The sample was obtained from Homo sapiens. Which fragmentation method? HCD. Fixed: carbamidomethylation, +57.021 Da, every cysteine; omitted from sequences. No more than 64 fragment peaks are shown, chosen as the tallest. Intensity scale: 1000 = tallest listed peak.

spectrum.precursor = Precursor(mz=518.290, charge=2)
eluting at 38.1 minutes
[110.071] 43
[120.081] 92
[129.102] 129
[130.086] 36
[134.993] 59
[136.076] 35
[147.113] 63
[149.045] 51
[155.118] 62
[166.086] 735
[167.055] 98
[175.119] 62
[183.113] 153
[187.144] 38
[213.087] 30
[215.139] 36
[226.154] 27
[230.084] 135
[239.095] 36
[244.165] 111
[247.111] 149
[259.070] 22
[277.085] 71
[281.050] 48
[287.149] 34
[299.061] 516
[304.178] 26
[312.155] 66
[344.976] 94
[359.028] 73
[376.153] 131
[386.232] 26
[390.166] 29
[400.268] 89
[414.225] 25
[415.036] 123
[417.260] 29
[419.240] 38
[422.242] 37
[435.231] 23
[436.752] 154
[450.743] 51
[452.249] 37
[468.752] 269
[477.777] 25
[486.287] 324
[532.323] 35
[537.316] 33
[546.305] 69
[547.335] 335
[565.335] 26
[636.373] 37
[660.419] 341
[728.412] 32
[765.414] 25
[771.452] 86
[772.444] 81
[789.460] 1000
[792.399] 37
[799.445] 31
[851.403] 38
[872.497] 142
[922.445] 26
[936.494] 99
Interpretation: VM[+15.9949]ELFRPK (prob. 90%)
Mods: oxidation on M2; Theoretical neutral mass: 1034.5583 Da; Source protein: DNA damage-binding protein 1 (DDB1, Q16531); Position in protein: 63-70; Taxon: Homo sapiens
Peak labels: {"y6": 789.460, "y5": 660.419, "y4": 547.335, "parent-CH4SO++": 486.287, "y7++": 468.752, "y7-CH4SO++": 436.752, "b2-CH4SO": 183.113, "b2": 247.111, "y7-CH4SO": 872.497, "b3": 376.153, "y1-H2O": 129.102, "y2": 244.165, "y7": 936.494, "imm(F)": 120.081, "y3": 400.268, "y6-H2O": 771.452, "int M[+15.9949]E": 277.085, "int ELFR": 546.305, "b3-CH4SO": 312.155, "y1": 147.113, "b6": 792.399, "y1-NH3": 130.086, "b6-CH4SO": 728.412, "int M[+15.9949]EL": 390.166, "int LFR": 417.260, "y2-H2O": 226.154, "y6-H2O++": 386.232, "int FR": 304.178}